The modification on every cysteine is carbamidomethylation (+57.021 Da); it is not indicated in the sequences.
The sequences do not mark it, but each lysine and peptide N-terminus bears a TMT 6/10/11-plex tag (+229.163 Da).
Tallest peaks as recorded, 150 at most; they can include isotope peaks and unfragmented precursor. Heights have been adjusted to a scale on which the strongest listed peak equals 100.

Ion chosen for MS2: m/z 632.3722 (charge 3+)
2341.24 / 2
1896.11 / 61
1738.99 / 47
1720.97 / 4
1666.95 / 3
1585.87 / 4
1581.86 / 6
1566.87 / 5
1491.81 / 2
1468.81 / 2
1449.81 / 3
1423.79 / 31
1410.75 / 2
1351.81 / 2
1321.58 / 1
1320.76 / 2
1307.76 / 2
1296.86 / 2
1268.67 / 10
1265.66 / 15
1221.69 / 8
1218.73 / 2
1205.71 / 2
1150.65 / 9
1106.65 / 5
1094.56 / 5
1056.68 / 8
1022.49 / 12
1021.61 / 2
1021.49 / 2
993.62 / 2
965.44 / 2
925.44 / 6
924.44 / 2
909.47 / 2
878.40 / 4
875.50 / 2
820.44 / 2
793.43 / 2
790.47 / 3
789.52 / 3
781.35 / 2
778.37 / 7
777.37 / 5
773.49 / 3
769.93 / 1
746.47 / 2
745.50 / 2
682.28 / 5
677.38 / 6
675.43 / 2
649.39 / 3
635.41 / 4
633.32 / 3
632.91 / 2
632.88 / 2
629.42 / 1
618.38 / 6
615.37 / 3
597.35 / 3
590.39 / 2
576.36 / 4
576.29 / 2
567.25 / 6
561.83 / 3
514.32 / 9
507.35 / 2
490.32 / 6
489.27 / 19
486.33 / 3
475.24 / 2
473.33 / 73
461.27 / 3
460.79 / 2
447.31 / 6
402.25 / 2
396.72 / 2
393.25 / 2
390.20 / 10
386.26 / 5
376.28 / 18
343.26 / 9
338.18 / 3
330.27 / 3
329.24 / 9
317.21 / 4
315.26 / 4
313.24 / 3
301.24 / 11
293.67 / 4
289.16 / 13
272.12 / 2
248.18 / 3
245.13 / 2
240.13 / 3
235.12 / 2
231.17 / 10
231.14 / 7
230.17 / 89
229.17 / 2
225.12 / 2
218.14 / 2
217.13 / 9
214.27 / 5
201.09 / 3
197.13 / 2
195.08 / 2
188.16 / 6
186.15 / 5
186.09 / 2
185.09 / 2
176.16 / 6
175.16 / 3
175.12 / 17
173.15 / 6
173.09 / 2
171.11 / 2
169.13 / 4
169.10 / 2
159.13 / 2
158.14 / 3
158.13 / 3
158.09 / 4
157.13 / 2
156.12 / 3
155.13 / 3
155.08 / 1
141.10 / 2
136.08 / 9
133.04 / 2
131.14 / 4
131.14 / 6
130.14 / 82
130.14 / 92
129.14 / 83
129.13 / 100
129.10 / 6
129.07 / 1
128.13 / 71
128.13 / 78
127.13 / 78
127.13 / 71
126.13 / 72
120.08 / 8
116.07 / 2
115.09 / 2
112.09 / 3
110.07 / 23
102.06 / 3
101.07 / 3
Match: VGQYICKDPK
Match probability: 0.99
PTMs: only the fixed ones | Bond coverage: 8 of 9 | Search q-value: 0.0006 | From protein: TM2 domain-containing protein 1 (TM2D1, Q9BX74) | Observed mass: 1894.095 Da | Residues whose order the peaks leave open: C6-K7
Peak labels:
376.28 → y1
473.33 → y2
1218.73 → y6
1566.87 → y9
329.24 → b1
386.26 → b2
514.32 → b3
677.38 → b4
790.47 → b5
1307.76 → b7
301.24 → a1
486.33 → a3
649.39 → a4
101.07 → imm(Q)
133.04 → imm(C(cam))
136.08 → imm(Y)
230.17 → cleaved tag
126.13 → reporter ion
127.13 → reporter ion
127.13 → reporter ion
128.13 → reporter ion
128.13 → reporter ion
129.13 → reporter ion
129.14 → reporter ion
130.14 → reporter ion
130.14 → reporter ion
131.14 → reporter ion
131.14 → reporter ion
231.17 → cleaved tag M+1

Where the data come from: The sample was taken from Homo sapiens. Sample conditions: strain: iPSC line with NKX2-1 GFP and SFTPC tdTomato reporters; material: iPSC-derived alveolar epithelial type 2 cells; genotype: doxycycline-inducible KRAS G12D in AAVS1; extract: whole proteome; tmt mix: doxycycline vs vehicle. Protein cleavage by trypsin. Instrument = Q Exactive HF-X. Where isotope peaks gave a fragment's charge, it was converted to its singly charged m/z.